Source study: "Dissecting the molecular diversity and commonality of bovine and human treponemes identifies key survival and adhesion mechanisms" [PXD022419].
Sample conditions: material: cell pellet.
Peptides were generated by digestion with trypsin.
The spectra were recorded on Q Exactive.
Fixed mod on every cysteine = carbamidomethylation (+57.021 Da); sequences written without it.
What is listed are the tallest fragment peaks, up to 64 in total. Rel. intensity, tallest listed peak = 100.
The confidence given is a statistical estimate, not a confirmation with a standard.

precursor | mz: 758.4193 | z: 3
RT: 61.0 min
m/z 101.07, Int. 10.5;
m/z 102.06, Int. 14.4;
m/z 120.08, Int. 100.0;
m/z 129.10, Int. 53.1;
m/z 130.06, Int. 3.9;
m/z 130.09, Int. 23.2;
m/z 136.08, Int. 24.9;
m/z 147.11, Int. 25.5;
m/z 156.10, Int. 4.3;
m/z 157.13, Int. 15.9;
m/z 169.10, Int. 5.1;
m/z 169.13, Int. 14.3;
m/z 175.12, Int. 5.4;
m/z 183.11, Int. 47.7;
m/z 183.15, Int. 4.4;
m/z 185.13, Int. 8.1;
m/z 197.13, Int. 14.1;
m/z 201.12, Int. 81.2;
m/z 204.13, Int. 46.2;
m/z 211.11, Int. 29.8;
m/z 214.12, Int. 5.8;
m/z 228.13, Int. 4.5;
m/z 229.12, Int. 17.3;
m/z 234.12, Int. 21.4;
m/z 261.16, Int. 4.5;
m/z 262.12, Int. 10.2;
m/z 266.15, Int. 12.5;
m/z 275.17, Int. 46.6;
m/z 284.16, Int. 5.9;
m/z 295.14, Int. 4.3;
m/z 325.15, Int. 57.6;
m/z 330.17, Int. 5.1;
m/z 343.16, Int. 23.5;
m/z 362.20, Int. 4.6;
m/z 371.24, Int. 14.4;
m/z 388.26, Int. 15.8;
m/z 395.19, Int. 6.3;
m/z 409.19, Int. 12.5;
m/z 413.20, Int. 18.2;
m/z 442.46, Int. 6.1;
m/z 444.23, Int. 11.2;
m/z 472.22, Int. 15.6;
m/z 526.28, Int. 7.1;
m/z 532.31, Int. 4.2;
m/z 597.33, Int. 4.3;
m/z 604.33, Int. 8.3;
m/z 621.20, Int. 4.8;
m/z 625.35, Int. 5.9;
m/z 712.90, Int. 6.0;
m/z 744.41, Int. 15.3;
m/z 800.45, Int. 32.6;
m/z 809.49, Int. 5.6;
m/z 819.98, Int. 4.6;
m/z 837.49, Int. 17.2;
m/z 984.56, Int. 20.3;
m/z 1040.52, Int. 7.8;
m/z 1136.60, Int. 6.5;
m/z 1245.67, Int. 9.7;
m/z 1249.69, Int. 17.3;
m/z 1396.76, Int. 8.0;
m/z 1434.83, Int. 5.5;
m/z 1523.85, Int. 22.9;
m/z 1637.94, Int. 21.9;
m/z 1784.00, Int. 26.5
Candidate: EVNFFLVNRPSAVPVSEIAGK, 99%
Share of listed intensity explained: 72% | Bonds covered: 11 of 20 | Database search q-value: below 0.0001 | Order not shown by the fragments: E1-V2, F5-L6, N8-V13, P14-V15, S16-E17
What each peak is:
* 102.06 = a1
* 120.08 = imm. F
* 129.10 = y1-H2O
* 130.09 = y1-NH3
* 147.11 = y1
* 157.13 = int. IA-CO
* 169.13 = int. VP-CO
* 185.13 = int. IA
* 197.13 = int. VP
* 201.12 = a2
* 204.13 = y2
* 211.11 = b2-H2O
* 214.12 = int. VN
* 229.12 = b2
* 234.12 = int. NF-CO
* 261.16 = int. FL
* 262.12 = int. NF
* 266.15 = int. PVS-H2O
* 275.17 = y3
* 284.16 = int. PVS
* 295.14 = int. FF
* 325.15 = b3-H2O
* 330.17 = int. SEI
* 343.16 = b3
* 388.26 = y4
* 409.19 = int. NFF
* 413.20 = int. PVSE
* 472.22 = b4-H2O
* 526.28 = int. PVSEI
* 604.33 = y6
* 712.90 = y14^2
* 800.45 = y8
* 1523.85 = y15
* 1784.00 = y17